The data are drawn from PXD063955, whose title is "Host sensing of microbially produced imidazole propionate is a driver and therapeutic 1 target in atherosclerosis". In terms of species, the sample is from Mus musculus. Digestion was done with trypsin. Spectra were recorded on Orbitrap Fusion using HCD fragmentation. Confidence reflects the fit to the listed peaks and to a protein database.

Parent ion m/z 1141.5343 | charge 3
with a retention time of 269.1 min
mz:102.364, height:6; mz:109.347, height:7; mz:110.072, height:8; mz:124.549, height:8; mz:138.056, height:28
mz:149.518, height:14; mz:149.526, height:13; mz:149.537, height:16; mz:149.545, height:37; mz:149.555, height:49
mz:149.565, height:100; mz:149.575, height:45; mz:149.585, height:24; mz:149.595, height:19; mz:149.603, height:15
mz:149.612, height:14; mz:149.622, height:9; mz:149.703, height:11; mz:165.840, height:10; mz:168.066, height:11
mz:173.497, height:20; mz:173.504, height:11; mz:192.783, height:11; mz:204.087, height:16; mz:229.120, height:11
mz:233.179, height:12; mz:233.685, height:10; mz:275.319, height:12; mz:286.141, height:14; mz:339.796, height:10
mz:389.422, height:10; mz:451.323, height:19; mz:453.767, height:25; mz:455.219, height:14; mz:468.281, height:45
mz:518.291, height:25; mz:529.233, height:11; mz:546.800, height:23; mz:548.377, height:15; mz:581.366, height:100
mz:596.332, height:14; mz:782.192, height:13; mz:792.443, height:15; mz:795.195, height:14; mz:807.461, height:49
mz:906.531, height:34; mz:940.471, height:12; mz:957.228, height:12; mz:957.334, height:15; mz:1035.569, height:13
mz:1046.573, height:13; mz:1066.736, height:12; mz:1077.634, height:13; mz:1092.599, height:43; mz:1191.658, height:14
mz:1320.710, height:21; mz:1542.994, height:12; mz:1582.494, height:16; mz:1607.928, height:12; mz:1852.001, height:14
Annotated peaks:
468.281: b1 +(+304.21)-Y
581.366: b2 +I
807.461: b4 +PE
906.531: b5 +V
1035.569: b6 +E
1092.599: b7 +G
1191.658: b8 +V
1320.710: b9 +E
286.141: internal VEG
455.219: internal PEVE
Best candidate: (+304.21)-YIPEVEGVEQVMDDDESDEK(+304.21)EANSS - strong, 90%
Formula: C131[13C]14H226N30[15N]4O58S; Cleavages seen: 8 of 24; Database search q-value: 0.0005; From protein: NFU1 iron-sulfur cluster scaffold homolog, mitochondrial (Nfu1, Q9QZ23); Neutral mass: 3421.581 Da